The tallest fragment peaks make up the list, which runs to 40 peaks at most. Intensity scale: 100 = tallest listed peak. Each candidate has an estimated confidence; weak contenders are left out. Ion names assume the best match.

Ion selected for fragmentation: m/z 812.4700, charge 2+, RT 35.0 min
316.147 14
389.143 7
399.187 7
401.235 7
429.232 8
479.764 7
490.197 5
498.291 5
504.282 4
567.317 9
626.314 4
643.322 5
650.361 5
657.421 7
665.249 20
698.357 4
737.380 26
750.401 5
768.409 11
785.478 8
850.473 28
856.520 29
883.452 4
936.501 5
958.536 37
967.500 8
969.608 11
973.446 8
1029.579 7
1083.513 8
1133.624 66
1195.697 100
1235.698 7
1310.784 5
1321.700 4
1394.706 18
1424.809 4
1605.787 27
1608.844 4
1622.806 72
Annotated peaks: y6 at 657.421 | y7 at 785.478 | y8 at 856.520 | y9 at 969.608 | y11 at 1195.697 | b3 at 316.147 | b4 at 429.232 | b7 at 768.409 | b9 at 967.500 | b7-H2O at 750.401 | a4 at 401.235
Ranked matches: {"TVDLPEIAQGQVLIK": "highly likely, 90%"}
Modified residues: none
Formula: C73H126N18O23
Theoretical neutral mass: 1622.9243 Da
Precursor mass error: +0.7 ppm
Explained intensity: 33%
Backbone bonds with an ion: 6 of 14
Protein match: NAD(P)-binding protein (PDIGIT_LOCUS10507, A0A9W4UK09)
Protein positions: 32-46
Taxon: Periconia digitata
Neutral mass: 1622.925 Da
Order taken from the database: T1-D3, P5-E6, G10-K15

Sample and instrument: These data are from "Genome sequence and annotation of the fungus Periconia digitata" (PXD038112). Sample source (organism): Periconia digitata. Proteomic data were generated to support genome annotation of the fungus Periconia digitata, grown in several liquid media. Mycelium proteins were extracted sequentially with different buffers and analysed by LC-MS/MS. Sample conditions: strain: Y3 (CNCM I-4278); material: mycelium. The digesting enzyme was trypsin. Source instrument: timsTOF Pro.